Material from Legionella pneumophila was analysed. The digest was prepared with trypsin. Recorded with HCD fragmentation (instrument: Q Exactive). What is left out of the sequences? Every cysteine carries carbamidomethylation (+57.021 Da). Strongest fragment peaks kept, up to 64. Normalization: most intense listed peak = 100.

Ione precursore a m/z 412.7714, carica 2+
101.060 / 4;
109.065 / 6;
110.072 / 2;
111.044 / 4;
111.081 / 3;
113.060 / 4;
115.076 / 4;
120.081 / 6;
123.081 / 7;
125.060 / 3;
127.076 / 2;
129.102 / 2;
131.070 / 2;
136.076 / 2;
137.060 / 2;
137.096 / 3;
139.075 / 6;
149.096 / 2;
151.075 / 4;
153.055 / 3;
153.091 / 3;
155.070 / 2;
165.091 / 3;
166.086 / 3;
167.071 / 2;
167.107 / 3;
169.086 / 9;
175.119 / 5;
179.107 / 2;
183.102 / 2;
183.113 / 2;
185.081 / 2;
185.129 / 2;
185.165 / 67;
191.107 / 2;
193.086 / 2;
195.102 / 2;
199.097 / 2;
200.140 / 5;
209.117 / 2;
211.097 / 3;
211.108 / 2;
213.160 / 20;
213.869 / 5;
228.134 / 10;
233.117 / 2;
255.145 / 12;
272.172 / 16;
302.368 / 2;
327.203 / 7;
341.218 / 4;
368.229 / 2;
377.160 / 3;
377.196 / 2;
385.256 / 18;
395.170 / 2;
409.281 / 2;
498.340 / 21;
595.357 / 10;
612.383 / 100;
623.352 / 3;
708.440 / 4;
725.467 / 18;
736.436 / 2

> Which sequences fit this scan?
VLNLLPR
Assignment confidence: confident, 99%

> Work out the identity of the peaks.
175.12 → y1
185.17 → a2
200.14 → int. LN-CO
213.16 → b2
228.13 → int. LN
255.15 → y2-NH3
272.17 → y2
327.20 → b3
341.22 → int. LNL
368.23 → y3-NH3
385.26 → y3
498.34 → y4
595.36 → y5-NH3
612.38 → y5
708.44 → y6-NH3
725.47 → y6

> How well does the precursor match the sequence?
Referenced to the computed m/z of 412.7713, the error is +0.3 ppm.

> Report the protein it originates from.
Ubiquinone biosynthesis O-methyltransferase (ubiG, A0A2S6F036), residues 169 to 175.

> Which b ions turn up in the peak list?
b2 and b3.